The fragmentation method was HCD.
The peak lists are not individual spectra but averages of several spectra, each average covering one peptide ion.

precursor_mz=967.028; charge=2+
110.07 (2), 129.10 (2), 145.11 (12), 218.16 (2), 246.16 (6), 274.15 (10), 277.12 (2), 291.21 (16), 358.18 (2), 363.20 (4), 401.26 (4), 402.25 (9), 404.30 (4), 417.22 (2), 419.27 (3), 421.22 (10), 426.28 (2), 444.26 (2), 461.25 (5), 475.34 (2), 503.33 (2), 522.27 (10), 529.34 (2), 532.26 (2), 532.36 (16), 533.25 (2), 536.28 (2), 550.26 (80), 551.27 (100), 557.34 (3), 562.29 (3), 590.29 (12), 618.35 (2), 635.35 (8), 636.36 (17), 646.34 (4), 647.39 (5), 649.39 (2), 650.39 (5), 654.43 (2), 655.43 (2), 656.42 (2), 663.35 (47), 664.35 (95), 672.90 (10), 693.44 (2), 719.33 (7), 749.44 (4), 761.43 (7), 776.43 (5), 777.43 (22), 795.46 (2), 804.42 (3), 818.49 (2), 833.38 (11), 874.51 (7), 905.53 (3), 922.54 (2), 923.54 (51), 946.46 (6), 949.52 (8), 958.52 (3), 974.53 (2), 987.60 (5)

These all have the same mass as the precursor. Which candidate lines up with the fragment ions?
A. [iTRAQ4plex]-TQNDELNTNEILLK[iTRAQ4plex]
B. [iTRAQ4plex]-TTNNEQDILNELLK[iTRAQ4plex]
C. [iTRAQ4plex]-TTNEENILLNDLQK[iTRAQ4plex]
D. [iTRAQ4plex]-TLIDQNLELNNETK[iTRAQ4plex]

Selected: C, [iTRAQ4plex]-TTNEENILLNDLQK[iTRAQ4plex].

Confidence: near certain
Fragment ions: 145.11 (tag ion); 218.16 (a(1)); 246.16 (b(1)); 291.21 (y(1)); 401.26 (y(2)-H2O); 402.25 (y(2)-NH3); 419.27 (y(2)); 461.25 (b(3)); 532.36 (y(3)); 562.29 (a(4)); 590.29 (b(4)); 647.39 (y(4)); 719.33 (b(5)); 761.43 (y(5)); 833.38 (b(6)); 874.51 (y(6)); 946.46 (b(7)); 958.52 (p-NH3²⁺); 987.60 (y(7))